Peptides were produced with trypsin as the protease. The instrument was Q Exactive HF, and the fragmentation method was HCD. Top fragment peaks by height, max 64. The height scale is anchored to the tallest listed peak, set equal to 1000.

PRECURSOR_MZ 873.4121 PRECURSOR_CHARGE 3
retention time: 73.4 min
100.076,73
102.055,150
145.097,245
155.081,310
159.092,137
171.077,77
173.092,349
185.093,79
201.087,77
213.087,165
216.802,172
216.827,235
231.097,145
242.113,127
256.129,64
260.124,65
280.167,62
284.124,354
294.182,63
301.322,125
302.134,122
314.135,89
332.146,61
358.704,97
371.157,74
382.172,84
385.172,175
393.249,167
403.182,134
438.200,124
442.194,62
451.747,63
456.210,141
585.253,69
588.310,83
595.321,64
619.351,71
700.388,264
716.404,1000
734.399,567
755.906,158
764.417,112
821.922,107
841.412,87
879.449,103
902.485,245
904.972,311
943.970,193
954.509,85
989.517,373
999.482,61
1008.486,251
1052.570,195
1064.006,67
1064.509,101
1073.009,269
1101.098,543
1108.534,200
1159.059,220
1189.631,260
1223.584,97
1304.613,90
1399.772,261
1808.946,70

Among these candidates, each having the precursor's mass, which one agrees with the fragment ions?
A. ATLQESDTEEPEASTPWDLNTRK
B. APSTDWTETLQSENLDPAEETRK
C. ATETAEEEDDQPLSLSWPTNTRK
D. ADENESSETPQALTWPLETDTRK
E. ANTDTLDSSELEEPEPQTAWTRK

C, sequence ATETAEEEDDQPLSLSWPTNTRK.

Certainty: 99%
What each peak is: 102.06 -> imm E | 145.10 -> a(2) | 155.08 -> b(2)-H2O | 159.09 -> imm W | 173.09 -> b(2) | 201.09 -> int. AE | 213.09 -> int. TE-H2O | 231.10 -> int. TE | 284.12 -> b(3)-H2O | 302.13 -> b(3) | 314.14 -> int. TET-H2O | 332.15 -> int. TET | 358.70 -> y(6)²⁺ | 385.17 -> b(4)-H2O | 403.18 -> b(4) | 451.75 -> y(7)²⁺ | 456.21 -> b(5)-H2O | 585.25 -> b(6)-H2O | 595.32 -> y(10)²⁺ | 619.35 -> y(5) | 700.39 -> y(12)²⁺ | 716.40 -> y(6) | 755.91 -> y(13)-NH3²⁺ | 764.42 -> y(13)²⁺ | 821.92 -> y(14)²⁺ | 879.45 -> y(15)²⁺ | 902.49 -> y(7) | 943.97 -> y(16)²⁺ | 989.52 -> y(8) | 999.48 -> y(17)-H2O²⁺ | 1008.49 -> y(17)²⁺ | 1064.01 -> y(18)-H2O²⁺ | 1064.51 -> y(18)-H2O²⁺ M+1 | 1073.01 -> y(18)²⁺ | 1108.53 -> y(19)²⁺ | 1159.06 -> y(20)²⁺ | 1189.63 -> y(10) | 1223.58 -> y(21)²⁺ | 1399.77 -> y(12)